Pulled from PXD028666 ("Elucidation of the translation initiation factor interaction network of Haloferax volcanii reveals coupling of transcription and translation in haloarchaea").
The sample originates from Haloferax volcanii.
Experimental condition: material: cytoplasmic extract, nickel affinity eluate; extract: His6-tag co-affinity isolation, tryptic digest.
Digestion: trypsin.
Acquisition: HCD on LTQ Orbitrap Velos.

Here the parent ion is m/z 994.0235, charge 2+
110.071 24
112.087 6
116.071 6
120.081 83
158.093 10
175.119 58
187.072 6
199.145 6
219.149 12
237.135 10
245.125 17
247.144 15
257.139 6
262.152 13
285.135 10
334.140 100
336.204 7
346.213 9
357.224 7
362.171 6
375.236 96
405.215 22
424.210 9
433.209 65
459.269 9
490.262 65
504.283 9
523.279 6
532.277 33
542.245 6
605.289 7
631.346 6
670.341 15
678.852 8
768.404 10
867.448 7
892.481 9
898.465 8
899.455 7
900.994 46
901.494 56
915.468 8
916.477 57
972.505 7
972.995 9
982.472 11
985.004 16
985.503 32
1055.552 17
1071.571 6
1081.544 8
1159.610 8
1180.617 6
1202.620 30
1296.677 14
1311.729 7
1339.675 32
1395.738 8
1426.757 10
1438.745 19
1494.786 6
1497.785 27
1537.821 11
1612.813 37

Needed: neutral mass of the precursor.
In daltons, 1986.032, from (m/z − 1.00728) × 2.

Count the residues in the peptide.
17 residues.

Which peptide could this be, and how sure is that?
ADFVVVHFRPTLDDISR, 99%

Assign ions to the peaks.
imm(H): 110.071
imm(R-NH3): 112.087
imm(F): 120.081
y1-NH3: 158.093
y1: 175.119
b2: 187.072
VV internal: 199.145
FV-CO internal: 219.149
VH internal: 237.135
y2-NH3: 245.125
FV internal: 247.144
HF-CO internal: 257.139
y2: 262.152
HF internal: 285.135
b3: 334.140
VVH internal: 336.204
FVV internal: 346.213
y3-H2O: 357.224
DFV internal: 362.171
y3: 375.236
a4: 405.215
b4: 433.209
y4: 490.262
a5: 504.283
b5: 532.277
PTLDD internal: 542.245
y5: 605.289
b6: 631.346
y11-NH3++: 670.341
y11++: 678.852
b7: 768.404
y15-NH3++: 892.481
y8-H2O: 898.465
y8-NH3: 899.455
y15++: 900.994
y15++ isotope: 901.494
b8: 915.468
y8: 916.477
precursor-NH3++: 985.503
y9-NH3: 1055.552
b9: 1071.571
y10-NH3: 1202.620
y11-NH3: 1339.675
y12-NH3: 1438.745
b13: 1497.785
y13-NH3: 1537.821
b14: 1612.813